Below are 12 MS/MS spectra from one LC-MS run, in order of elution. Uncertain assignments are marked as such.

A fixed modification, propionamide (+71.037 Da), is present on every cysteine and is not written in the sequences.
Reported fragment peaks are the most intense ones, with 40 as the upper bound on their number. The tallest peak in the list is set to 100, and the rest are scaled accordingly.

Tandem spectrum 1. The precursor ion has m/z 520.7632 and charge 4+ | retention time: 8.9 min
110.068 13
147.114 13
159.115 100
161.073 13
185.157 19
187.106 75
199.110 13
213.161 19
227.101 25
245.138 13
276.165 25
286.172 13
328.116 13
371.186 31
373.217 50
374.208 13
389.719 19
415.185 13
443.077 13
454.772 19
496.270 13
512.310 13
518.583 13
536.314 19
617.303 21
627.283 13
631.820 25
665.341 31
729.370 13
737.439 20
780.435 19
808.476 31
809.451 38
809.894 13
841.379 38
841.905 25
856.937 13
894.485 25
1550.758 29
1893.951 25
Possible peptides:
#1 SVVLMSHLGRPDGNPM(ox)PEK | good, 90%
Formula: C88H146N26O28S2 | Explained intensity: 33% | Residues whose order the peaks leave open: S1-V2, V3-M5, S6-N14, P15-M16, P17-E18
Marked peaks: 147.114 is y1, 159.115 is a2, 187.106 is b2, 373.217 is y3, 617.303 is y5, 1550.758 is y14, 1893.951 is y17

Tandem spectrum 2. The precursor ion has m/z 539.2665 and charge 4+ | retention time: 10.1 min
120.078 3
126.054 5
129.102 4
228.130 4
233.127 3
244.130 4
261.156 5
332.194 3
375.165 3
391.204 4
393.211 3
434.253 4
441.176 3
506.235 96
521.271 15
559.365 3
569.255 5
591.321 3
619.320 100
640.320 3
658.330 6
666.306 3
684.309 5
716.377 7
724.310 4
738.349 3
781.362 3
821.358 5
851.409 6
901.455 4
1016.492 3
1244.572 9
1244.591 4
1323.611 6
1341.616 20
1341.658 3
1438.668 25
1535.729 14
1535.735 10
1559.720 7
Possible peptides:
#1 RSFDIPPPPMDKDHPYNK | firm, 99%
Formula: C97H144N26O28S | Explained intensity: 80% | Residues whose order the peaks leave open: R1-F3, P9-M10, K12-D13, P15-Y16, N17-K18
Marked peaks: 120.078 is imm. F, 129.102 is y1-H2O, 244.130 is y2-NH3, 261.156 is y2, 375.165 is internal PYN, 391.204 is b3, 506.235 is b4, 521.271 is y4, 591.321 is a5, 619.320 is b5, 658.330 is y5, 716.377 is b6, 724.310 is internal PMDKDH, 901.455 is y7, 1016.492 is y8, 1244.572 is y10, 1323.611 is y11-H2O, 1341.616 is y11, 1438.668 is y12, 1535.729 is y13

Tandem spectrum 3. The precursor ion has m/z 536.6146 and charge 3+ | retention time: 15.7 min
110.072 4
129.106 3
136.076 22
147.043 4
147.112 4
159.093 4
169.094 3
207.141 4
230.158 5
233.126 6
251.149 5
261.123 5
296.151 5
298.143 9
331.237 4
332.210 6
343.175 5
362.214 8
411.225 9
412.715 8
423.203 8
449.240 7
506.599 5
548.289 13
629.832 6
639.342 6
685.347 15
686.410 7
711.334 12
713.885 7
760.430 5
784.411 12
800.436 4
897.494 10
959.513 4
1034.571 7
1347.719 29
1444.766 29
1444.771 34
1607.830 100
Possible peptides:
#1 YPAELHLVHWNTK | firm, 99%
Formula: C76H110N20O19 | Explained intensity: 74% | Residues whose order the peaks leave open: A3-L5, W10-T12
Marked peaks: 110.072 is imm. H, 136.076 is imm. Y, 147.112 is y1, 159.093 is imm. W, 233.126 is a2, 251.149 is internal LH, 261.123 is b2, 298.143 is internal PAE, 343.175 is y5++, 411.225 is internal PAEL, 412.715 is b7++, 548.289 is y4, 629.832 is y10-H2O++, 685.347 is y5, 711.334 is b6, 713.885 is y12-H2O++, 784.411 is y6, 897.494 is y7, 1034.571 is y8, 1347.719 is y11, 1444.771 is y12, 1607.830 is precursor

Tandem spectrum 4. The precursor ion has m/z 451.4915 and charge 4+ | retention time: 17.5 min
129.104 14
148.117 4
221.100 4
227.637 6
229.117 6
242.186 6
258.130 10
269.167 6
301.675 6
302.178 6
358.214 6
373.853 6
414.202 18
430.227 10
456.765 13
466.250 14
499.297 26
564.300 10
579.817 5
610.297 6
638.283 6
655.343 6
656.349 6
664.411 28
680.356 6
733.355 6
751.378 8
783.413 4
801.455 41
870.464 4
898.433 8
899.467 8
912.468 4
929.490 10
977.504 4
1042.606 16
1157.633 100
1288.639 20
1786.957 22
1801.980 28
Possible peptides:
#1 LKGEAM(ox)DLQHGSLFLK | good, 90%
Formula: C80H131N21O24S | Explained intensity: 46% | Residues whose order the peaks leave open: L1-K2, G3-A5, L8-Q9, G11-K16
Marked peaks: 129.104 is y1-H2O, 229.117 is internal DL, 242.186 is b2, 499.297 is b5, 664.411 is y6, 801.455 is y7, 1042.606 is y9, 1157.633 is y10

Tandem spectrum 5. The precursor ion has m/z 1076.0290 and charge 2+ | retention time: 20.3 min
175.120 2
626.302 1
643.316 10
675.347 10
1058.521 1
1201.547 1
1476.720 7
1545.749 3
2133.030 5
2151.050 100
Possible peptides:
#1 RGTGGVDTASVGGVFDISNADR | tentative, 60%
Marked peaks: 175.120 is y1, 643.316 is b7, 675.347 is y6, 1058.521 is b12, 1476.720 is b16, 2151.050 is precursor

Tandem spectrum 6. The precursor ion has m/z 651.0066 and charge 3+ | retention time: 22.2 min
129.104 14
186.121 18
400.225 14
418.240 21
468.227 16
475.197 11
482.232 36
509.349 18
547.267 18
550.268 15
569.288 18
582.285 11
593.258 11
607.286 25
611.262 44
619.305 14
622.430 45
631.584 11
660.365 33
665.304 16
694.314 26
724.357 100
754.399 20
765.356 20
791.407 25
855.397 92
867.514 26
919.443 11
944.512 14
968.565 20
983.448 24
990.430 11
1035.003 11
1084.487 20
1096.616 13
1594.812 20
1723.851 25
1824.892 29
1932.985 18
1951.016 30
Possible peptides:
#1 IGKPIICATQMLESM(ox)TK | firm, 99%
Formula: C83H147N21O26S3 | Explained intensity: 54% | Residues whose order the peaks leave open: I1-I5, C7-A8, S14-K17
Marked peaks: 129.104 is y1-H2O, 475.197 is internal CATQ, 482.232 is y4, 509.349 is b5, 593.258 is y5-H2O, 611.262 is y5, 622.430 is b6, 665.304 is y11++, 724.357 is y6, 855.397 is y7, 867.514 is b8, 968.565 is b9, 983.448 is y8, 1084.487 is y9, 1096.616 is b10, 1951.016 is precursor

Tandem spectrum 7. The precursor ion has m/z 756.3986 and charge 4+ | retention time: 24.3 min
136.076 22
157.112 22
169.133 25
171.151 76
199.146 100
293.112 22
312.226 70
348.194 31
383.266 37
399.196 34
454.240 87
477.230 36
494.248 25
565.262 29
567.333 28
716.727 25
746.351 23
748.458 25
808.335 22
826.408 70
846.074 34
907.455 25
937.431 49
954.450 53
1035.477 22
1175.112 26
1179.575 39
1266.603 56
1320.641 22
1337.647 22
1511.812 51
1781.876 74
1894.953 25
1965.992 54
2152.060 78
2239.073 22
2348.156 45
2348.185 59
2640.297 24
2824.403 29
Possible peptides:
#1 VVLAYEPVWAIGTGKTASPQQAQEVHDK | firm, 99%
Formula: C136H212N36O42 | Explained intensity: 70% | Residues whose order the peaks leave open: Y5-E6, P7-V8, G12-T16, P19-Q20, A22-V25, H26-K28
Marked peaks: 136.076 is imm. Y, 171.151 is a2, 199.146 is b2, 293.112 is internal YE, 312.226 is b3, 383.266 is b4, 399.196 is y3, 454.240 is internal PVWA, 477.230 is internal LAYE, 826.408 is y7, 937.431 is y8-NH3, 954.450 is y8, 1179.575 is y10, 1266.603 is y11, 1320.641 is y24++, 1337.647 is y12, 1781.876 is y17, 1894.953 is y18, 1965.992 is y19, 2152.060 is y20, 2348.185 is y22, 2640.297 is y24, 2824.403 is y26

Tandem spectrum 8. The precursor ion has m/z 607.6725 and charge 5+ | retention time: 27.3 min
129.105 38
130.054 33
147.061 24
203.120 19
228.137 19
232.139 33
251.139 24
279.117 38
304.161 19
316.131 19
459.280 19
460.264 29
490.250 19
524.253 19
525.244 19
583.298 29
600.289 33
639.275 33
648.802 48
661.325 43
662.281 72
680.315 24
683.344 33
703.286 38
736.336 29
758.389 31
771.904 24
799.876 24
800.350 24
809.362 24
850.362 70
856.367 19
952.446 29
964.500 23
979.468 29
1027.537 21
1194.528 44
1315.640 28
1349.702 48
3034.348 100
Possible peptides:
#1 DKINELHEWMCQLESEKFDHM(ox)ER | good, 90%
Formula: C129H196N36O43S3 | Explained intensity: 38% | Residues whose order the peaks leave open: D1-E5, L6-E8, W9-M10, C11-L13, S15-K17, D19-M21, E22-R23
Marked peaks: 304.161 is y2, 490.250 is b8++, 524.253 is y4-CH4SO, 600.289 is b5, 648.802 is b10++, 662.281 is y10++, 703.286 is y5, 850.362 is y6, 979.468 is b8, 1194.528 is y9, 3034.348 is precursor

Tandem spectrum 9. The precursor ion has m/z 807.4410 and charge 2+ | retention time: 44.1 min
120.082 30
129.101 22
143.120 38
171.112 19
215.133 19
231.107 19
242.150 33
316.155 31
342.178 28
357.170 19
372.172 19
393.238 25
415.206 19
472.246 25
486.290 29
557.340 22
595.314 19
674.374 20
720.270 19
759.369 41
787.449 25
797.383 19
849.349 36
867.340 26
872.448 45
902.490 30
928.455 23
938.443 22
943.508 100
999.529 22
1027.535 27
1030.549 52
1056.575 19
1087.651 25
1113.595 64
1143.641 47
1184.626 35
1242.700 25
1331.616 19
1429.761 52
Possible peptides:
#1 ELEVLQDIADLTVR | good, 90%
Formula: C70H120N18O25 | Explained intensity: 16% | Residues whose order the peaks leave open: E1-E3, D7-I8, A9-R14
Marked peaks: 372.172 is b3, 674.374 is y6, 902.490 is y8, 1030.549 is y9, 1143.641 is y10, 1242.700 is y11

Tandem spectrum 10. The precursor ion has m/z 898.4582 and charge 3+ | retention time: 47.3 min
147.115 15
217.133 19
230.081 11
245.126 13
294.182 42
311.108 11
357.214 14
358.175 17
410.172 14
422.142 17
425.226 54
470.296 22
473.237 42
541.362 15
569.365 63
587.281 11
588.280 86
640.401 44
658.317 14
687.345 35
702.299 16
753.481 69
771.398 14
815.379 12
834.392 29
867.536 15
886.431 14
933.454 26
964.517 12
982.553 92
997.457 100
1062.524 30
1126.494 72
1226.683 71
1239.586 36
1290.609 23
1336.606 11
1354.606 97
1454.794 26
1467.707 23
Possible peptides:
#1 KVEIVAINDPFIDLEYM(ox)VYMFK | firm, 99%
Formula: C127H193N25O35S2 | Explained intensity: 83% | Residues whose order the peaks leave open: K1-E3, P10-F11
Marked peaks: 147.115 is y1, 294.182 is y2, 311.108 is internal YM(ox), 357.214 is b3, 425.226 is y3, 470.296 is b4, 473.237 is internal DPFI, 569.365 is b5, 588.280 is y4, 640.401 is b6, 687.345 is y5, 753.481 is b7, 834.392 is y6, 867.536 is b8, 933.454 is y7-CH4SO, 982.553 is b9, 997.457 is y7, 1126.494 is y8, 1226.683 is b11, 1239.586 is y9, 1290.609 is y10-CH4SO, 1336.606 is y10-H2O, 1354.606 is y10, 1454.794 is b13, 1467.707 is y11

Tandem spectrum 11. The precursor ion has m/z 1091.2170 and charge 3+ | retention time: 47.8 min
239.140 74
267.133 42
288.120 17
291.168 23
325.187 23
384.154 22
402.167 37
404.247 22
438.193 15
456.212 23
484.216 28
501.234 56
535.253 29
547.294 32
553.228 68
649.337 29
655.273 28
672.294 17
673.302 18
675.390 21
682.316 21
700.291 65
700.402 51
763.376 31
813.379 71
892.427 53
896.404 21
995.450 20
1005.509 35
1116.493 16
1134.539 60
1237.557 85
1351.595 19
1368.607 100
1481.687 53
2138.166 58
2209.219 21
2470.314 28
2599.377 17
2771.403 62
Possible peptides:
#1 DATNVGDEGGFAPNILENNEALELLKSAIEK | good, 90%
Formula: C141H227N37O52 | Explained intensity: 26% | Residues whose order the peaks leave open: D1-T3, G6-D7, G9-F11, P13-L25, K26-K31
Marked peaks: 288.120 is b3, 325.187 is internal PNI, 384.154 is b4-H2O, 402.167 is b4, 501.234 is b5, 655.273 is b7-H2O, 675.390 is y6, 2138.166 is y19, 2209.219 is y20, 2470.314 is y23, 2599.377 is y24, 2771.403 is y26

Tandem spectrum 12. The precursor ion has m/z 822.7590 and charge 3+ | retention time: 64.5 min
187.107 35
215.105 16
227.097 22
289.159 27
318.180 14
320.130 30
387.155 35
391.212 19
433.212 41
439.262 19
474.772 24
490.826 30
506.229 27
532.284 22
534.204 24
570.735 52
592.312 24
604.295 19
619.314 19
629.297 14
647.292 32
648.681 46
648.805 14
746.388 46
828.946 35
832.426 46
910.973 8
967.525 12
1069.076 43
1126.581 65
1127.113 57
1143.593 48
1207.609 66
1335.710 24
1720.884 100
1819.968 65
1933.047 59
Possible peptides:
#1 DVDGFLVGGASLKPEFIEIM(ox)NAK | good, 90%
Formula: C111H176N26O35S | Explained intensity: 53% | Residues whose order the peaks leave open: D1-V2, G9-L12, P14-E18, I19-K23
Marked peaks: 187.107 is a2, 215.105 is b2, 318.180 is internal GFL, 387.155 is b4, 592.312 is y5, 604.295 is y10++, 619.314 is a6, 629.297 is b6-H2O, 647.292 is b6, 832.426 is y15++, 1069.076 is y20++, 1126.581 is y21++, 1207.609 is y10, 1335.710 is y11, 1720.884 is y16, 1819.968 is y17, 1933.047 is y18

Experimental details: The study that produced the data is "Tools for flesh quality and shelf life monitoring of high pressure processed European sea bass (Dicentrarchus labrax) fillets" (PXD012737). The biological material was derived from Dicentrarchus labrax. Sample details: run type: pooled QC. The peptides result from digestion with trypsin. Instrument for these spectra: TripleTOF 5600.